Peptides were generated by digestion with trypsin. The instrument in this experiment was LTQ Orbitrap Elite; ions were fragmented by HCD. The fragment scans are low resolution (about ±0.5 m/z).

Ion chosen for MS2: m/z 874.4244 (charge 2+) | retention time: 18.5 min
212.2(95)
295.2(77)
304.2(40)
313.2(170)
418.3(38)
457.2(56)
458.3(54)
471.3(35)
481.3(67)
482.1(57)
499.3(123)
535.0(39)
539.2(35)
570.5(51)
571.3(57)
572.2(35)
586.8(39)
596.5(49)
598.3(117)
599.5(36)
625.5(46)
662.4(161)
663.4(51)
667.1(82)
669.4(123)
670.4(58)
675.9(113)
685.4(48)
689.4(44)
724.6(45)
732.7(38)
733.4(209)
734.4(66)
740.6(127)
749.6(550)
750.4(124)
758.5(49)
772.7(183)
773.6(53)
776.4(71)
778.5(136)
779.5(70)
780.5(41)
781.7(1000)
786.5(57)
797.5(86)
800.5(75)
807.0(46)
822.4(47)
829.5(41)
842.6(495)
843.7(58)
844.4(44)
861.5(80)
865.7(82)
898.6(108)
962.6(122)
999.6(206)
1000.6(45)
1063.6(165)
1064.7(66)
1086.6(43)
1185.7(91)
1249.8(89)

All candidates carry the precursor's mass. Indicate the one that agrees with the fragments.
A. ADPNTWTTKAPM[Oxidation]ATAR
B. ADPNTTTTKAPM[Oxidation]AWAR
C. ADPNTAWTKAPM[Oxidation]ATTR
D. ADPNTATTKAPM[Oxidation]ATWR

Select A (ADPNTWTTKAPM[Oxidation]ATAR).

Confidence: 0.99
Explained peaks: y4 (418.3); a5 (471.3); b5-H2O (481.3); b5 (499.3); y11^2 (625.5); y6 (662.4); y6 M+1 (663.4); y12-H2O^2 (667.1); y12^2 (675.9); b6 (685.4); y7 (733.4); y7 M+1 (734.4); a7 (758.5); y14-H2O^2 (772.7); y14^2 (781.7); b7 (786.5); y8 (861.5); prec-H2O^2 (865.7); y9 (962.6); y10 (1063.6); y10 M+1 (1064.7); b10 (1086.6); y11 (1249.8)